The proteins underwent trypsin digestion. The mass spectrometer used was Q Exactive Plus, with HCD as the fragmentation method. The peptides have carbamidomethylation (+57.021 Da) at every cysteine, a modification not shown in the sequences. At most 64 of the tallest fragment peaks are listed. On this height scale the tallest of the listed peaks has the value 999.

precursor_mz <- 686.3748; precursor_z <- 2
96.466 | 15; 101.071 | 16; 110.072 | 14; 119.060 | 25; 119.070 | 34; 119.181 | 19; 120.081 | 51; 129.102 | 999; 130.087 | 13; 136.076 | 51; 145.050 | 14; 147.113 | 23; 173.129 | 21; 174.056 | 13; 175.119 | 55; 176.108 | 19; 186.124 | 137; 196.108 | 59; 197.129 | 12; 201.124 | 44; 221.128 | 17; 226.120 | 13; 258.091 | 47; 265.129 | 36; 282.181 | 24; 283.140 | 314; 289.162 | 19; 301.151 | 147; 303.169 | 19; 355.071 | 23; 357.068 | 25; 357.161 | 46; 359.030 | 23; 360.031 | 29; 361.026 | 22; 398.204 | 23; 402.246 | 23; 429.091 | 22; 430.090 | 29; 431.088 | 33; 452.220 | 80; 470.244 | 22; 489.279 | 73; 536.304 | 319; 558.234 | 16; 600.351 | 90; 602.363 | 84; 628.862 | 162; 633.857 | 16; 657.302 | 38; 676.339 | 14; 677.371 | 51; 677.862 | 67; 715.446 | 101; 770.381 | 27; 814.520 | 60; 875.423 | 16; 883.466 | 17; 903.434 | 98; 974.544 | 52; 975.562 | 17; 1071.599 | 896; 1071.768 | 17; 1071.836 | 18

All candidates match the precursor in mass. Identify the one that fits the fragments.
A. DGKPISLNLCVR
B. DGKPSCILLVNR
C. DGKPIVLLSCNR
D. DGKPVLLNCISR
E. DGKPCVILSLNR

Answer E: DGKPCVILSLNR.

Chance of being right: 99%
Peak annotations: int LS-CO = 173.129, y1 = 175.119, int GK = 186.124, int LS = 201.124, int PC = 258.091, b3-H2O = 283.140, y2 = 289.162, b3 = 301.151, int PCV = 357.161, b4 = 398.204, y3 = 402.246, int PCVI = 470.244, y4 = 489.279, y9++ = 536.304, b5 = 558.234, y10++ = 600.351, y5 = 602.363, y11++ = 628.862, b6 = 657.302, parent-H2O++ = 677.371, parent-NH3++ = 677.862, y6 = 715.446, b7 = 770.381, y7 = 814.520, b8 = 883.466, y8 = 974.544, y9 = 1071.599